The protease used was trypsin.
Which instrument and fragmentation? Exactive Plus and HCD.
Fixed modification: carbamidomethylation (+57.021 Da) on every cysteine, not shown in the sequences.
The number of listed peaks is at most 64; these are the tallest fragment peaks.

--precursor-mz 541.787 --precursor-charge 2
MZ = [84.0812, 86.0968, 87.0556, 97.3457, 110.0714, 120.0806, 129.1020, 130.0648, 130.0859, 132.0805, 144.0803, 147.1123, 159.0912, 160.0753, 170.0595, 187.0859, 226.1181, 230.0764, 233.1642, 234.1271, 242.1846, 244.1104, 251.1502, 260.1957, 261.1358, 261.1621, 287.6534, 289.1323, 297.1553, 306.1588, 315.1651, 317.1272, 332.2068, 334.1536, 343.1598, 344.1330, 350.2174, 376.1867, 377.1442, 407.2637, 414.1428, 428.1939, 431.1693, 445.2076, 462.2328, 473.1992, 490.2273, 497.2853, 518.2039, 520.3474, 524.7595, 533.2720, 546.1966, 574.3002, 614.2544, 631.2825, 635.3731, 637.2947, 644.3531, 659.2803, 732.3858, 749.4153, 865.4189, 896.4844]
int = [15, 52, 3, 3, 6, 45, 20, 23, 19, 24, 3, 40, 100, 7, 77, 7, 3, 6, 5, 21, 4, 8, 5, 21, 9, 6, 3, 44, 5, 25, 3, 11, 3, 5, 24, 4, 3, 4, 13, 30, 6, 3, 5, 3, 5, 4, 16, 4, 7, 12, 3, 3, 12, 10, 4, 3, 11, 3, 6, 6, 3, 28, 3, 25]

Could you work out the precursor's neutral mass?
1081.559 Da, i.e. (m/z − 1.00728) × 2.

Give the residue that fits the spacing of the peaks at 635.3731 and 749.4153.
The step is 114.0422; asparagine (N) has residue mass 114.0429 and matches it.

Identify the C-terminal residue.
Lysine, i.e. K.

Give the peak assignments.
* 147.1123 = y1+ +K
* 260.1957 = y2+ +L
* 407.2637 = y3+ +F
* 520.3474 = y4+ +I
* 635.3731 = y5+ +D
* 749.4153 = y6+ +N
* 896.4844 = y7+ +F
* 334.1536 = b2+ +WF
* 129.1020 = y1-H2O+
* 130.0859 = y1-NH3+
* 242.1846 = y2-H2O+
* 732.3858 = y6-NH3+
* 431.1693 = b3-NH3+
* 546.1966 = b4-NH3+
* 659.2803 = b5-NH3+
* 306.1588 = a2+
* 533.2720 = p-NH3++
* 230.0764 = internal ND
* 343.1598 = internal NDI
* 376.1867 = internal DIF
* 377.1442 = internal FND
* 490.2273 = internal FNDI
* 84.0812 = Imm-K-NH3
* 86.0968 = Imm-L/I
* 87.0556 = Imm-N
* 120.0806 = Imm-F
* 159.0912 = Imm-W

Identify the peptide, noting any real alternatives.
WFNDIFLK (prob. 99%)
Probable second peptide in the scan: HLVFFIGSFPGAAMK/3 at m/z 541.29, with b2+ 251.1502, b3+ 350.2174, b4+ 497.2853, y6+ 574.3002, b5+ 644.3531, y9+ 865.4189